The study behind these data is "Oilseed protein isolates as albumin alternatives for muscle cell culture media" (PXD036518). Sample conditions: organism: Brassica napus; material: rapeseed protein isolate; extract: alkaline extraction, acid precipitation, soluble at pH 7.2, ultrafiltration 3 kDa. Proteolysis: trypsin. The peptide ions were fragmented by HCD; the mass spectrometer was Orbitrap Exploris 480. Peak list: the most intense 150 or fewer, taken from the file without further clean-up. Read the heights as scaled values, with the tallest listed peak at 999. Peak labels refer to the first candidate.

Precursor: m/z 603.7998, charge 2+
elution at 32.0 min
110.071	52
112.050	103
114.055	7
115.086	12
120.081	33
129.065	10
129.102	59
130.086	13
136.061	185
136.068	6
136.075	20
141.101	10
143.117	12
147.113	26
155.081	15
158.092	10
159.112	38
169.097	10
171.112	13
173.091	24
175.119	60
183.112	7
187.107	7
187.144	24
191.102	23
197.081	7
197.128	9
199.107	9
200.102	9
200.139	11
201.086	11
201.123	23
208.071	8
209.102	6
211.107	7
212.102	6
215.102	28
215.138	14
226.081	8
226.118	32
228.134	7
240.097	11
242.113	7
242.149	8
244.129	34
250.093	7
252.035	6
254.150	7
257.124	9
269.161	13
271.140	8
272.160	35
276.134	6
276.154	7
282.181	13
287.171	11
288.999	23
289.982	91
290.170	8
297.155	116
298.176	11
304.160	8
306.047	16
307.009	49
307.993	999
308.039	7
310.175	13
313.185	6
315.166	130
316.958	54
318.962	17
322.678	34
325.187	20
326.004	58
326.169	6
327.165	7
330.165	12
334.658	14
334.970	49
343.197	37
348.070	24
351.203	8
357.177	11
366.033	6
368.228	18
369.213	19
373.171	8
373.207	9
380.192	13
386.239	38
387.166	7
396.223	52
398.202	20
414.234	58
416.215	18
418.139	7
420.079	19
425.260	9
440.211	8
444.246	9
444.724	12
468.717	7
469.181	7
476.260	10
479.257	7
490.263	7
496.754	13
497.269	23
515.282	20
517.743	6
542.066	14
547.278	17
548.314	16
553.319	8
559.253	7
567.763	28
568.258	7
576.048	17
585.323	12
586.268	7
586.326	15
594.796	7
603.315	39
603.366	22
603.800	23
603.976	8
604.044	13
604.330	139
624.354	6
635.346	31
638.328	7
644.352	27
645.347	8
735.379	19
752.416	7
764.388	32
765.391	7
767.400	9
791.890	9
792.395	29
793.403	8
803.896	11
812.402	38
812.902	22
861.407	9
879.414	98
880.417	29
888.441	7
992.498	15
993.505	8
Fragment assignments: [(175.119, "y1 +R"), (548.314, "y5"), (635.346, "y6 +S"), (764.388, "y7 +E"), (879.414, "y8 +D"), (440.211, "y8^2+"), (992.498, "y9 +I"), (496.754, "y9^2+"), (547.278, "y10^2+ +T"), (114.055, "b1 +(+42.01)-A"), (215.102, "b2 +T"), (158.092, "y1-17"), (861.407, "y8-18"), (310.175, "b3-18"), (187.107, "a2"), (594.796, "parent-18^2+"), (603.800, "parent^2+"), (765.391, "y7 isotope"), (880.417, "y8 isotope"), (993.505, "y9 isotope")]
Possible identities:
#1 (+42.01)-ATIDESSSAKR - 0.90
Calculated mass: 1205.5888 Da
Precursor error: -3.1 ppm
Matched intensity: 10%
Backbone bonds with an ion: 7 of 10
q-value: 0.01
Observed mass: 1205.585 Da
Order not fixed by the main ion series: S7-K10